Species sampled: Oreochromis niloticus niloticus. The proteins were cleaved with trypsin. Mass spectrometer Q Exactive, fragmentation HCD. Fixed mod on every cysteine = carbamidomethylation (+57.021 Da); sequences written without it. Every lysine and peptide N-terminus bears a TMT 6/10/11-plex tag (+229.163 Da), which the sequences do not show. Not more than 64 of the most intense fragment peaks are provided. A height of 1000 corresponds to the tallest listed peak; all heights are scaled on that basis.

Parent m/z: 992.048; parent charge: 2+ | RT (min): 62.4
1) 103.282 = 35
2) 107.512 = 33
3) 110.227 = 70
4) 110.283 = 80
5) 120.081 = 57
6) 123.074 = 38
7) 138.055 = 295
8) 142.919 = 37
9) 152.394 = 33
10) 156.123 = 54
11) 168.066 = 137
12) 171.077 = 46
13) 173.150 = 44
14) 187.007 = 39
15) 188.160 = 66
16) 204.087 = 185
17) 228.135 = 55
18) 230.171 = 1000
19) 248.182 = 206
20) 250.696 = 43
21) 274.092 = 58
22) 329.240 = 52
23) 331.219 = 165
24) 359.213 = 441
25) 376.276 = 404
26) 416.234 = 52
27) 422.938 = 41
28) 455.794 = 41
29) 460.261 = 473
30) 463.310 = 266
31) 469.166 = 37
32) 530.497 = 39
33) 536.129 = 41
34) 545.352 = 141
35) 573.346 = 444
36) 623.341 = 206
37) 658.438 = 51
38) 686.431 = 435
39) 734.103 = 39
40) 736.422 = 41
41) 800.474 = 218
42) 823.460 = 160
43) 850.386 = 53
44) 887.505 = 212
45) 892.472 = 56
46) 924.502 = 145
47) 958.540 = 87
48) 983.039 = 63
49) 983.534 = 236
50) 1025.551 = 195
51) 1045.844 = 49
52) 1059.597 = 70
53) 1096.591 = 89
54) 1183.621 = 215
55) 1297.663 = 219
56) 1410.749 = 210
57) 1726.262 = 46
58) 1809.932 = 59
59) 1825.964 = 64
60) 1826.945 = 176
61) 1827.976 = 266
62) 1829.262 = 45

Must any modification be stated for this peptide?
None.

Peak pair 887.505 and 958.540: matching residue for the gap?
The spacing of 71.035 matches alanine (A), whose residue mass is 71.037.

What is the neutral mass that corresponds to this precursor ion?
Applying (m/z − 1.00728) × 2 yields 1982.081 Da.

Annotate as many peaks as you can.
228.135: internal-LN
230.171: cleaved tag
331.219: a1
359.213: b1
376.276: y1
460.261: b2
463.310: y2
545.352: a3
573.346: b3
623.341: y3
658.438: a4
686.431: b4
736.422: y4
800.474: b5
823.460: y5
887.505: b6
924.502: y6
958.540: b7
983.039: parent-H2O²⁺
983.534: parent-NH3²⁺
1025.551: y7
1059.597: b8
1096.591: y8
1183.621: y9
1297.663: y10
1410.749: y11

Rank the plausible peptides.
ETLLNSATTSLCSK - 99%